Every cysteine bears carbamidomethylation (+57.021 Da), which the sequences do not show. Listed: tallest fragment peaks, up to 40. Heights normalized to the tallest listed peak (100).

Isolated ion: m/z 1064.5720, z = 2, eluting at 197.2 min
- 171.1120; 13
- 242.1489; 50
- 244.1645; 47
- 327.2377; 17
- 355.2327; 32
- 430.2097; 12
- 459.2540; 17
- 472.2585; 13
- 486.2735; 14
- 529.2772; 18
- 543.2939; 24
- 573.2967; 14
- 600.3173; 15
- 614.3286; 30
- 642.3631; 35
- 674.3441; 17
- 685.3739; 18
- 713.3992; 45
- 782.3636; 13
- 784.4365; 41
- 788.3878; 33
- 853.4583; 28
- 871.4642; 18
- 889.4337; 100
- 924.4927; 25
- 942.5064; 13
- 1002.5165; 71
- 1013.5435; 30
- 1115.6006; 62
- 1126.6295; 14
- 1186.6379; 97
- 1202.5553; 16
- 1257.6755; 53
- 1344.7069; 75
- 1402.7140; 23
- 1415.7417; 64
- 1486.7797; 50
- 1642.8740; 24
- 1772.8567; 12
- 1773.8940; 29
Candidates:
1. AVAIMK(fo)AASAALITNTNSQPK (90%)
Monoisotopic mass: 2127.1358 Da
Error: -3.0 ppm
Backbone bonds with an ion: 17 of 20
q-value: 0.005
Residues whose order the peaks leave open: A1-V2, S18-Q19, P20-K21
Annotation: 244.1645 -> y2 +PK, 459.2540 -> y4 +SQ, 573.2967 -> y5 +N, 674.3441 -> y6 +T, 788.3878 -> y7 +N, 889.4337 -> y8 +T, 1002.5165 -> y9 +I, 1115.6006 -> y10 +L, 1186.6379 -> y11 +A, 1257.6755 -> y12 +A, 1344.7069 -> y13 +S, 1415.7417 -> y14 +A, 1486.7797 -> y15 +A, 1642.8740 -> y16 +K(fo), 1773.8940 -> y17 +M, 171.1120 -> b2 +AV, 242.1489 -> b3 +A, 355.2327 -> b4 +I, 486.2735 -> b5 +M, 642.3631 -> b6 +K(fo), 713.3992 -> b7 +A, 784.4365 -> b8 +A, 871.4642 -> b9 +S, 942.5064 -> b10 +A, 1013.5435 -> b11 +A, 1126.6295 -> b12 +L, 853.4583 -> b9-H2O, 924.4927 -> b10-H2O, 327.2377 -> a4, 430.2097 -> MK(fo)AA internal, 472.2585 -> AIMK(fo) internal

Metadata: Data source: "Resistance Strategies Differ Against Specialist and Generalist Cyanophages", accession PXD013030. The study examines how naturally resistant marine Synechococcus cyanobacteria resist infection by specialist and generalist cyanophages, and whether resistance acts outside the cell (blocking entry) or inside it (arrest during infection). Proteomics was run on cyanobacterial cultures infected with cyanophages, plus an uninfected culture. Sample conditions: organism: Synechococcus; treatment: cyanophage infection. Enzyme used for proteolysis: trypsin. These are HCD spectra acquired on Q Exactive.